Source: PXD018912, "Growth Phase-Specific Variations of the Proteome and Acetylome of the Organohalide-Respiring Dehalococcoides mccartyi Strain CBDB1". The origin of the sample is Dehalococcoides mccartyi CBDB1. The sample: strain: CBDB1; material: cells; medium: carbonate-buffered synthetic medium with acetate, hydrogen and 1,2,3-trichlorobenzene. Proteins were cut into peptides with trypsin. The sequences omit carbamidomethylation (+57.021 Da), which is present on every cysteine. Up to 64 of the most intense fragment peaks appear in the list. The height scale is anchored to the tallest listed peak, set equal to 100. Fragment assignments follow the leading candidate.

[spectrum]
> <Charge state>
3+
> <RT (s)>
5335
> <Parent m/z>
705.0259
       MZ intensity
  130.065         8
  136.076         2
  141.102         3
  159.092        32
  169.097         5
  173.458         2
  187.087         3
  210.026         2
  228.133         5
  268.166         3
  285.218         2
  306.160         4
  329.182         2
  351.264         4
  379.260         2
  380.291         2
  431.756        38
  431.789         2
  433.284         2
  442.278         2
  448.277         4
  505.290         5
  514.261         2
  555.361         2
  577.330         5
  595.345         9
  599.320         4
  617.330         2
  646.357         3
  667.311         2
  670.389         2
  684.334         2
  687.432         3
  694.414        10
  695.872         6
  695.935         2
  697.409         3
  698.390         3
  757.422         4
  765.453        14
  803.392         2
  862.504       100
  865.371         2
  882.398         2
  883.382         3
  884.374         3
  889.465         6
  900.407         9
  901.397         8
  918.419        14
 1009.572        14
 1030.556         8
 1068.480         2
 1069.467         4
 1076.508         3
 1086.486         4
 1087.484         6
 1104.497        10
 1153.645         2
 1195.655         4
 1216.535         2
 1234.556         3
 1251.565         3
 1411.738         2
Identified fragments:
mz,ion
448.277,y4
595.345,y5 +F
694.414,y6 +V
765.453,y7 +A
862.504,y8 +P
431.756,y8^2
1009.572,y9 +F
505.290,y9^2
1195.655,y10 +W
1411.738,y12 +SE
228.133,b2 +IN
329.182,b3 +T
514.261,b5 +AN
918.419,b9
1104.497,b10 +W
1251.565,b11 +F
577.330,y5-18
684.334,b7-18
900.407,b9-18
901.397,b9-17
1086.486,b10-18
1076.508,a10
141.102,PA-28 internal
169.097,PA internal
268.166,PAV internal
617.330,PAVFTT internal
159.092,imm(W)
Putative IDs: {"INTANSTSEWFPAVFTTVK": "high"}
Modified residues: none | Calculated monoisotopic mass: 2112.0528 Da | Precursor error: +1.5 ppm | Protein: Conserved domain protein (cbdbA1368, A0A916NZY3) | Neutral mass: 2112.056 Da